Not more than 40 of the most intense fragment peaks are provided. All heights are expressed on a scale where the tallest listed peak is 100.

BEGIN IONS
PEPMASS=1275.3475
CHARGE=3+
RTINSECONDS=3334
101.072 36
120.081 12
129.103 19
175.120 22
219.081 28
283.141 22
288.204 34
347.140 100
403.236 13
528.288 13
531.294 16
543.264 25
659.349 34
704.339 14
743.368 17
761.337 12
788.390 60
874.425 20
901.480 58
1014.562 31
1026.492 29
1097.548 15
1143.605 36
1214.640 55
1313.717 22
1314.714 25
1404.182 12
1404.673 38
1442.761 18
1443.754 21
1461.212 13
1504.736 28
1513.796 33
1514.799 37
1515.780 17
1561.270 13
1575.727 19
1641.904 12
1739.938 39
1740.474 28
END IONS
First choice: M[Oxidation]AQPVSMIINKPLITANIGDSVAEVAEILEQQDIR selected as M+1
P(correct): 70%
Runners-up: M[Oxidation]AQPVSMIINKPLITAN[Deamidated]IGDSVAEVAEILEQQDIR - 10%; M[Oxidation]AQPVSMIIN[Deamidated]KPLITANIGDSVAEVAEILEQQDIR - 5%
Fragment annotation for the leading candidate:
immonium Q	101.072
y1	175.120
b2	219.081
b3-CH4SO	283.141
y2	288.204
b3	347.140
y3	403.236
int. PVSMI	528.288
y4	531.294
b5	543.264
y5	659.349
b7	761.337
y6	788.390
b8	874.425
y7	901.480
y8	1014.562
y9	1143.605
y10	1214.640
y11	1313.717
y11 isotope	1314.714
y12	1442.761
y12 isotope	1443.754
y13	1513.796
y13 isotope	1514.799

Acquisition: Species in the dataset: Nitratidesulfovibrio vulgaris str. Hildenborough and Methanococcus maripaludis S2. Stationary-phase cells pelleted, washed, sonicated in Tris; 100 µg protein reduced, alkylated and trypsin-digested by protein aggregation capture; peptides analysed by EASY nanoLC1000 with Orbitrap Exploris 480 MS/MS, label-free. Sample conditions: material: whole cells; medium: CCMA medium, anaerobic, 37 °C; time: stationary phase. The peptides come from proteins digested with trypsin. Instrument: Orbitrap Exploris 480, HCD.